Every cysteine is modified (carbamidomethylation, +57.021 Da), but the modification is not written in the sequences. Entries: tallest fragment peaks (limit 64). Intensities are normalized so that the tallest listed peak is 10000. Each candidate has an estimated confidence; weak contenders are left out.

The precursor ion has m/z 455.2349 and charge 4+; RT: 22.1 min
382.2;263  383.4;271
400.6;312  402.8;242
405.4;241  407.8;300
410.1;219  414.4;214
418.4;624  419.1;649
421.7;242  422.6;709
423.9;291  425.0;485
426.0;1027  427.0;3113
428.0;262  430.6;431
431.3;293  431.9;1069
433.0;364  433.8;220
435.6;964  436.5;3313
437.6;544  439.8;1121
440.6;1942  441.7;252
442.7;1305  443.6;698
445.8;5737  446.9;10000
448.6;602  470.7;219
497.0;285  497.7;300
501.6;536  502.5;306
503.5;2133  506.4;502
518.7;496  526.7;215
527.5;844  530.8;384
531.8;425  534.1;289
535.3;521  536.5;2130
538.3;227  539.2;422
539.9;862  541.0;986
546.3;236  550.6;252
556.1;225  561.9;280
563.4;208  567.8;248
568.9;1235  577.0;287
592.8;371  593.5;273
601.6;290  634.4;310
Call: unidentified
Measured neutral mass: 1816.910 Da

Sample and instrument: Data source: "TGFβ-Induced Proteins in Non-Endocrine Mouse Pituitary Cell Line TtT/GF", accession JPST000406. The analysed material came from Mus musculus. Experimental condition: strain: TtT/GF; material: cultured cells; silac mix: vehicle (light) and SB431542 TGFβ receptor I inhibitor (heavy); fraction: fraction 22. Proteins were subjected to digestion with trypsin. The spectra were recorded on LTQ Orbitrap. Expect fragment mass errors of up to 0.5 m/z.